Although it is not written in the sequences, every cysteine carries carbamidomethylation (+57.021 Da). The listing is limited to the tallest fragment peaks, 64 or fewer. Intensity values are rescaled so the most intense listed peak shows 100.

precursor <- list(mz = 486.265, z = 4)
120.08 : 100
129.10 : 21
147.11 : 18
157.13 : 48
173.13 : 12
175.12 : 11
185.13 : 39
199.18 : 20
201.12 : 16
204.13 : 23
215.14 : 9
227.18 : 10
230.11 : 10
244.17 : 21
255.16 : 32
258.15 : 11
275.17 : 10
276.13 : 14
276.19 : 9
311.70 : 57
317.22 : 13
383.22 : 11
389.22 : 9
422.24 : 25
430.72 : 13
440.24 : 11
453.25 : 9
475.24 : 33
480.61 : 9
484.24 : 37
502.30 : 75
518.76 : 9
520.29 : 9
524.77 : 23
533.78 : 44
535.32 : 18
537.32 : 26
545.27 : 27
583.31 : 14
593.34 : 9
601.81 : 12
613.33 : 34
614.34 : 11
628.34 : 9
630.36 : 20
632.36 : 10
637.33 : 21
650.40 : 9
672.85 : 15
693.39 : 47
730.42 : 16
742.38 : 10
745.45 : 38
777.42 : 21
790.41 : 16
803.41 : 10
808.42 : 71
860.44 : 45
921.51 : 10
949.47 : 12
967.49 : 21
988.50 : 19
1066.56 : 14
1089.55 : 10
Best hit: VKHEVSGETVVFQGGALGK
How sure: confident
Other candidates: none
Chemical formula: C86H140N24O27
Monoisotopic mass: 1941.0320 Da
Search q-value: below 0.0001
Organism: Homo sapiens
Matched peaks:
147.11: y1+
204.13: y2+
317.22: y3+
502.30: y6+
630.36: y7+
777.42: y8+
389.22: y8++
593.34: b5+
967.49: b9+
484.24: b9++
1066.56: b10+
533.78: b10++
583.31: b11++
129.10: y1-H2O+
613.33: y7-NH3+
949.47: b9-H2O+
475.24: b9-H2O++
524.77: b10-H2O++
120.08: Imm-F

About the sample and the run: The biological source of the sample is Homo sapiens. Sample conditions: strain: HEK293T; material: cell lysate immunoprecipitate; genotype: Flag-DCLK1 overexpression; extract: co-immunoprecipitation. The proteins underwent trypsin digestion. Instrument: Q Exactive Plus; fragmentation: HCD.